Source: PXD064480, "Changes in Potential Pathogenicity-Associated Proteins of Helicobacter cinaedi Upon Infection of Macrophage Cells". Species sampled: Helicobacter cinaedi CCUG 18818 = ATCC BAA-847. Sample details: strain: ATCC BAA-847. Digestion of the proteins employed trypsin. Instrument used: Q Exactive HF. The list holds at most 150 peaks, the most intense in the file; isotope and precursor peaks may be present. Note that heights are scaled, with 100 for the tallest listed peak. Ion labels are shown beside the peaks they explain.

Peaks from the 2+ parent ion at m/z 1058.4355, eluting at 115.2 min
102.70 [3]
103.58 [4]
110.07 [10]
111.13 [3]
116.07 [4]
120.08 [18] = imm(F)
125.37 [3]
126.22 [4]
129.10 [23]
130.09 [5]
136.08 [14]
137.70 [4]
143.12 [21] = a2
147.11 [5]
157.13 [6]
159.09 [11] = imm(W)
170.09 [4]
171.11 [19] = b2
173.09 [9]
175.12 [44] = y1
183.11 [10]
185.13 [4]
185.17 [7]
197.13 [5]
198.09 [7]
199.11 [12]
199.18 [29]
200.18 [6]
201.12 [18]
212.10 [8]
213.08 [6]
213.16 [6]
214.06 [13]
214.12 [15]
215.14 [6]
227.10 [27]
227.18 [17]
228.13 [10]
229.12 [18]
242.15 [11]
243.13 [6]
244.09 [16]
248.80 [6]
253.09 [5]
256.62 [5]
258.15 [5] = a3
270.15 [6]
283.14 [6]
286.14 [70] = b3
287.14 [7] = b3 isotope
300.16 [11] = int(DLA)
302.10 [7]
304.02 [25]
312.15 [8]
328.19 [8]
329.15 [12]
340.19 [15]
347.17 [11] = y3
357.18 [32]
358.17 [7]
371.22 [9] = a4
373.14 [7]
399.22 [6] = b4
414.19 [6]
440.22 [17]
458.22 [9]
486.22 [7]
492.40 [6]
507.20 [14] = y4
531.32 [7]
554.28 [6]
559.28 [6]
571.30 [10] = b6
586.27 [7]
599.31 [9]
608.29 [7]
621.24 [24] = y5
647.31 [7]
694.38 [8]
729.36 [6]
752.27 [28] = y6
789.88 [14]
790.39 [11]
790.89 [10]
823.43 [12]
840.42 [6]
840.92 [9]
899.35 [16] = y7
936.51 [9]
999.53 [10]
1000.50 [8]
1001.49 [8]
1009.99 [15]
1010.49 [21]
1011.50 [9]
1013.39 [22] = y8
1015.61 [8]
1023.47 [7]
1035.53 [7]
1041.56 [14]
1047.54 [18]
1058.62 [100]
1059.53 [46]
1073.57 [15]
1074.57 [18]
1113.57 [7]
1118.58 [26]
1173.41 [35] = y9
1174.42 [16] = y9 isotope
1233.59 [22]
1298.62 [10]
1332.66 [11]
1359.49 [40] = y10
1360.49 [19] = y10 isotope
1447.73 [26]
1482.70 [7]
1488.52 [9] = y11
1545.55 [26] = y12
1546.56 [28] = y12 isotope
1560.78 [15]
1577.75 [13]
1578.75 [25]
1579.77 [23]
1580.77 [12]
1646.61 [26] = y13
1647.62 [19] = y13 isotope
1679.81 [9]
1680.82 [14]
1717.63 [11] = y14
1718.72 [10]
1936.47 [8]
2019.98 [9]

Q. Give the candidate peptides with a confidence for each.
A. GIDLATGEWC[Carbamidomethyl]NFMNC[Carbamidomethyl]GDR
Confidence in the match: 99%

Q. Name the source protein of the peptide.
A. Glycosyltransferase, group 2 family protein (HCBAA847_0324, A0AAI8QGB7), residues 103 to 120.

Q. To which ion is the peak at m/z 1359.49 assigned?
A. The peak at m/z 1359.49 is y10: the last 10 residues (WCNFMNCGDR), charge 1+.

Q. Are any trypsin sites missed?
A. No site was missed.

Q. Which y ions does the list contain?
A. y1, y3, y4, y5, y6, y7, y8, y9, y10, y11, y12, y13 and y14.